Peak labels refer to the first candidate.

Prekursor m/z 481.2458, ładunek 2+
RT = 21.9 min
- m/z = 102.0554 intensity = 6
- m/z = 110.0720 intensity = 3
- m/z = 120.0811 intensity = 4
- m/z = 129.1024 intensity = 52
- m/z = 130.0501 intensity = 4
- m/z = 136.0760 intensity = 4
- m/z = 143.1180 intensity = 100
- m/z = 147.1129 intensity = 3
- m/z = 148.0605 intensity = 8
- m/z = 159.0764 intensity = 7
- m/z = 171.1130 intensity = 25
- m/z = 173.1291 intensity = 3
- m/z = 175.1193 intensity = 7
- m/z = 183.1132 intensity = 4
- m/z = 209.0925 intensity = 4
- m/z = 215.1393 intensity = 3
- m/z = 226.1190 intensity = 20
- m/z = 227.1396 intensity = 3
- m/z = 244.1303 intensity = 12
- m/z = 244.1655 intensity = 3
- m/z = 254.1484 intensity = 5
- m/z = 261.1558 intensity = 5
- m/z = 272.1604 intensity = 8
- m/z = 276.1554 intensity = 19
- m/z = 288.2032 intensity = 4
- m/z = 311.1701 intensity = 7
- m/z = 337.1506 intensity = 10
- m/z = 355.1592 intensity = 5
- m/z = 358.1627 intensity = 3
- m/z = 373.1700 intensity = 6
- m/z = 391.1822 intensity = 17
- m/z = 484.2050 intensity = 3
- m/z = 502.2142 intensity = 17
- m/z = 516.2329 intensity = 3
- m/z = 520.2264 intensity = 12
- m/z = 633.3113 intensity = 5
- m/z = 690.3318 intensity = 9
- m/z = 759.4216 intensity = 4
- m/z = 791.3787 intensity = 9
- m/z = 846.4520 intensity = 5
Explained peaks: 148.06 -> y1, 276.16 -> y2, 391.18 -> y3, 520.23 -> y4, 633.31 -> y5, 690.33 -> y6, 791.38 -> y7, 171.11 -> b2, 272.16 -> b3, 130.05 -> y1-H2O, 373.17 -> y3-H2O, 502.21 -> y4-H2O, 254.15 -> b3-H2O, 311.17 -> b4-H2O, 143.12 -> a2, 244.17 -> a3, 159.08 -> internal-TG, 215.14 -> internal-IT, 244.13 -> internal-DK, 358.16 -> internal-IED, 102.06 -> imm E
Rank 1: GITGIEDKE (confident, 99%)
Modified residues: none; Elemental formula: C40H68N10O17; Monoisotopic mass: 960.4764 Da; Error: +0.7 ppm; Matched intensity: 66%; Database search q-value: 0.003; Protein: Transketolase (Tkt, P40142); Species: Mus musculus; Residues whose order the peaks leave open: G1-I2

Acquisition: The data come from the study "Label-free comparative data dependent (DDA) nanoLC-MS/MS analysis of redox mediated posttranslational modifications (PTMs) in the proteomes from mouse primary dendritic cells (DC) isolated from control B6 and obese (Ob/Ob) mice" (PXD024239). The sample comes from Mus musculus. Digestion of the proteins employed trypsin. The instrument was Q Exactive HF.